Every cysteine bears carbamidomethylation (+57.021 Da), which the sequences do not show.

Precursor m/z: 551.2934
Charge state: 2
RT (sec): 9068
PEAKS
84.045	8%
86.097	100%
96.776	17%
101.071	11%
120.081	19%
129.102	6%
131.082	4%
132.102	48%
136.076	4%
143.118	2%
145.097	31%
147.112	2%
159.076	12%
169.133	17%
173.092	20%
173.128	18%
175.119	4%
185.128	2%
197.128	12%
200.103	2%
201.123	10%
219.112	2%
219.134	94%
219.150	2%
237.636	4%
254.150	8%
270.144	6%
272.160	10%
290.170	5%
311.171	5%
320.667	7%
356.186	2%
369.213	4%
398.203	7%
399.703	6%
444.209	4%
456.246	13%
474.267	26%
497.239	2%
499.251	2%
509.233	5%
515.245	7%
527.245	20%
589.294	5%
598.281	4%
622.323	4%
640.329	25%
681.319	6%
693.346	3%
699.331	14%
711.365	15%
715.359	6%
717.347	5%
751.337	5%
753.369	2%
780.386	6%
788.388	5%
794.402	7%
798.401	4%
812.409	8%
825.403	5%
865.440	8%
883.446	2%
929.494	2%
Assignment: TAPVGGSELASL
Reliability: 0.99
Modifications: none
Molecular formula: C47H80N12O18
Calculated monoisotopic mass: 1100.5714 Da
Explained intensity: 65%
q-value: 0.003
Cleavage: one end was not made by the enzyme
Residues whose order the peaks leave open: T1-A2, G5-E8
Fragment assignments: immonium E-H2O 84.05 | immonium L/I 86.10 | int(AS-CO) 131.08 | y1 132.10 | a2 145.10 | int(AS) 159.08 | int(PV-CO) 169.13 | b2 173.09 | int(LA) 185.13 | int(PV) 197.13 | y2-H2O 201.12 | y2 219.13 | int(PVG) 254.15 | b3 270.14 | y3-H2O 272.16 | y3 290.17 | int(PVGG) 311.17 | b4 369.21 | int(PVGGS) 398.20 | int(PVGGSE) 527.25 | b8-H2O 681.32 | b8 699.33 | y8-H2O 715.36 | b9-H2O 794.40 | b9 812.41 | b10-H2O 865.44 | b10 883.45 | y10 929.49

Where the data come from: Conditions of this sample: organism: Synechococcus; treatment: cyanophage infection. Digestion protease: trypsin. Measured on Q Exactive (HCD).